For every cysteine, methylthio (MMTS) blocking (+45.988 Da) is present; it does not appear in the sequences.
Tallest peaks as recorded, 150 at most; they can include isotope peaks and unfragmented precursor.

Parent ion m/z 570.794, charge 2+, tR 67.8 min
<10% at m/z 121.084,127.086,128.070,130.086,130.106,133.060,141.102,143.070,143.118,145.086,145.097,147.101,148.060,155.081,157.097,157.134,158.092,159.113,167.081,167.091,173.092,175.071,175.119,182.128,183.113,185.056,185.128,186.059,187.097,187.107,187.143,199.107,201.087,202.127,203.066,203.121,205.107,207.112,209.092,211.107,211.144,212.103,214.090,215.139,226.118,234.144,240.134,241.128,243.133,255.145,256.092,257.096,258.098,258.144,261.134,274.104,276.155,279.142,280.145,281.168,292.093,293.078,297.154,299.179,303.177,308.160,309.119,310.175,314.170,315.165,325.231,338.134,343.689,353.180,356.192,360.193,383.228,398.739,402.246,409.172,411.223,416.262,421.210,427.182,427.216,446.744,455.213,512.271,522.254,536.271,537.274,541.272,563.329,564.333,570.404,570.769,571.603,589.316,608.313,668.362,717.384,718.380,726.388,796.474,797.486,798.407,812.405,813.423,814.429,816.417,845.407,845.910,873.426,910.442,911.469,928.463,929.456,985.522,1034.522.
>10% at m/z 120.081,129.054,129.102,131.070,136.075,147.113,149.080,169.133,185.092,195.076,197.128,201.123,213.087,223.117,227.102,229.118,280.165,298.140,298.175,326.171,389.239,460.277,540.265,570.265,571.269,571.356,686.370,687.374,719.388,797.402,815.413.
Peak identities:
* 147.113 = y1
* 276.155 = y2
* 389.239 = y3
* 460.277 = y4
* 589.316 = y5
* 686.370 = y6
* 343.689 = y6^2+
* 815.413 = y7
* 985.522 = y9
* 213.087 = b2
* 326.171 = b3
* 455.213 = b4
* 129.102 = y1-H2O
* 130.086 = y1-NH3
* 258.144 = y2-H2O
* 668.362 = y6-H2O
* 797.402 = y7-H2O
* 911.469 = y8-NH3
* 195.076 = b2-H2O
* 308.160 = b3-H2O
* 128.070 = a1
* 185.092 = a2
* 298.175 = a3
* 427.216 = a4
* 157.134 = int. AL-CO
* 173.092 = int. EA-CO
* 185.128 = int. AL
* 199.107 = int. EP-CO
* 201.087 = int. EA
* 209.092 = int. EP-H2O
* 215.139 = int. LE-CO
* 227.102 = int. EP
* 243.133 = int. LE
* 298.140 = int. PEA
* 314.170 = int. EAL
* 411.223 = int. PEAL
* 427.182 = int. EPEA
* 540.265 = int. PEALE
* 130.106 = y1-H2O M+1
* 214.090 = b2 M+1
* 299.179 = a3 M+1
* 541.272 = int. PEALE M+1
* 687.374 = y6 M+1
* 798.407 = y7-H2O M+1
* 816.417 = y7 M+1
Suggested sequence: [+26.0157]-EGLEPEALEK
Estimated probability: 90%
Modified residues: an acetaldehyde adduct on the N-terminus; Share of listed intensity explained: 48%; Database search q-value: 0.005; Observed mass: 1139.573 Da; Order not fixed by the main ion series: none

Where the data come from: Species of origin: Marchantia polymorpha. Cleaved with trypsin. Fragmentation by HCD; spectra measured on Orbitrap Exploris 480.